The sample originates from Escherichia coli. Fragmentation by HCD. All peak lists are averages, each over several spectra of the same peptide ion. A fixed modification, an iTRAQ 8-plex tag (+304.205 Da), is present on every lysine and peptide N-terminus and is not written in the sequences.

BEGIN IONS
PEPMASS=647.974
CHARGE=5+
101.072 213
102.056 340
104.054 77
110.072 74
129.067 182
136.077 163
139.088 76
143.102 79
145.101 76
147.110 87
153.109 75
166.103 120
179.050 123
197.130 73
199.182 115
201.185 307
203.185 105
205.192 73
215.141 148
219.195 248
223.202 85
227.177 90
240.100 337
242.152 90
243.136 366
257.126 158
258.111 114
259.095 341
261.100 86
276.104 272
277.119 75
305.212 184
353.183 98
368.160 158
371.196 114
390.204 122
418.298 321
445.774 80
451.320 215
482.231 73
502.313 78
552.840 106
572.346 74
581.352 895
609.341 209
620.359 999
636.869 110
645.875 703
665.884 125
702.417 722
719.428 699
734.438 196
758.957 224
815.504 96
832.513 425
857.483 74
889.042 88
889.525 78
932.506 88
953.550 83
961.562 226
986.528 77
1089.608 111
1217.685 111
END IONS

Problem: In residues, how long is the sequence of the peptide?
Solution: The peptide is 23 residues long.

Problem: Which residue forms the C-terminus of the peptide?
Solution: Lysine, symbol K.

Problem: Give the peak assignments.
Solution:
451.320  y1
734.438  y4
445.774  y5++
502.313  y6++
552.840  y7++
581.352  y8++
645.875  y9++
702.417  y10++
758.957  y11++
815.504  y12++
889.042  y13++
953.550  y14++
418.298  b1
620.359  b3
719.428  b4
832.513  b5
961.562  b6
1089.608  b7
1217.685  b8
572.346  y8-H2O++
636.869  y9-H2O++
197.130  internal-TL-H2O
199.182  internal-LI-CO
215.141  internal-TL
227.177  internal-LI
240.100  internal-EQ-H2O
242.152  internal-QL
243.136  internal-IE
257.126  internal-QQ
258.111  internal-EQ
277.119  internal-EF
353.183  internal-IEQ-H2O
371.196  internal-IEQ
390.204  internal-LEF
101.072  imm. Q
102.056  imm. E
305.212  cleaved tag

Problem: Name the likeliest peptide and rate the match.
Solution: LSDVIEQQLEFLILEGTLRPGEK (99%)

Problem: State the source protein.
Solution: Pyruvate dehydrogenase complex repressor (pdhR, P0ACL9), residues 11 to 33.

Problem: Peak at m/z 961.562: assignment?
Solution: The m/z 961.562 peak is b6, meaning the first 6 residues (LSDVIE), charge 1+.